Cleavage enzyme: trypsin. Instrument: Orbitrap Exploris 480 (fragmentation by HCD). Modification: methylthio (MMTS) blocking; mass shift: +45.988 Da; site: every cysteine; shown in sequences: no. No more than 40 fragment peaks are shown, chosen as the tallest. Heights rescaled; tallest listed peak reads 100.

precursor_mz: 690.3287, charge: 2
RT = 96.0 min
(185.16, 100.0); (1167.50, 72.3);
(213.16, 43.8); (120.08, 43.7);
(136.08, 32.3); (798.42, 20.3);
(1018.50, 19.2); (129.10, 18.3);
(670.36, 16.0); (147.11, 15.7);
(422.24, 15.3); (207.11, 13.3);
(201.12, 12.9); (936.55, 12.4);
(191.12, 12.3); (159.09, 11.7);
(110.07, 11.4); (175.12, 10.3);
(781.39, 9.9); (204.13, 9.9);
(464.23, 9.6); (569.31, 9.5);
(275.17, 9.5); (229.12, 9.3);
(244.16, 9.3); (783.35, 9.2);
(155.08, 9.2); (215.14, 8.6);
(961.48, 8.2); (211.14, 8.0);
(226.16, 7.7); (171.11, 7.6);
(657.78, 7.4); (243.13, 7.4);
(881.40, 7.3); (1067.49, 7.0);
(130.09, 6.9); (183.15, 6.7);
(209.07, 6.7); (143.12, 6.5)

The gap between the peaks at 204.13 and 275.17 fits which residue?
The residue matching the gap of 71.04 is alanine (A), residue mass 71.04.

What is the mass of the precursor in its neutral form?
Multiplying (m/z − 1.00728) by 2 gives a neutral mass of 1378.643 Da.

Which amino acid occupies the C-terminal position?
Lysine (K)

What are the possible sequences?
LVCGYQTFFAGK [almost certain, 99%]

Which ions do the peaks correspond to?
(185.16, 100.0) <a2>; (1167.50, 72.3) <y10>;
(213.16, 43.8) <b2>; (120.08, 43.7) <Imm-F>;
(136.08, 32.3) <Imm-Y>; (798.42, 20.3) <y7>;
(1018.50, 19.2) <y9>; (129.10, 18.3) <y1-H2O>;
(670.36, 16.0) <y6>; (147.11, 15.7) <y1>;
(422.24, 15.3) <y4>; (207.11, 13.3) <n/a>;
(201.12, 12.9) <n/a>; (936.55, 12.4) <n/a>;
(191.12, 12.3) <n/a>; (159.09, 11.7) <n/a>;
(110.07, 11.4) <n/a>; (175.12, 10.3) <n/a>;
(781.39, 9.9) <y7-NH3>; (204.13, 9.9) <y2>;
(464.23, 9.6) <n/a>; (569.31, 9.5) <y5>;
(275.17, 9.5) <y3>; (229.12, 9.3) <n/a>;
(244.16, 9.3) <n/a>; (783.35, 9.2) <n/a>;
(155.08, 9.2) <n/a>; (215.14, 8.6) <n/a>;
(961.48, 8.2) <y8>; (211.14, 8.0) <n/a>;
(226.16, 7.7) <n/a>; (171.11, 7.6) <n/a>;
(657.78, 7.4) <n/a>; (243.13, 7.4) <n/a>;
(881.40, 7.3) <n/a>; (1067.49, 7.0) <n/a>;
(130.09, 6.9) <y1-NH3>; (183.15, 6.7) <n/a>;
(209.07, 6.7) <n/a>; (143.12, 6.5) <n/a>

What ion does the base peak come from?
m/z 185.16: a2, the first 2 residues (LV), charge 1+, minus CO.

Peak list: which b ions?
b2.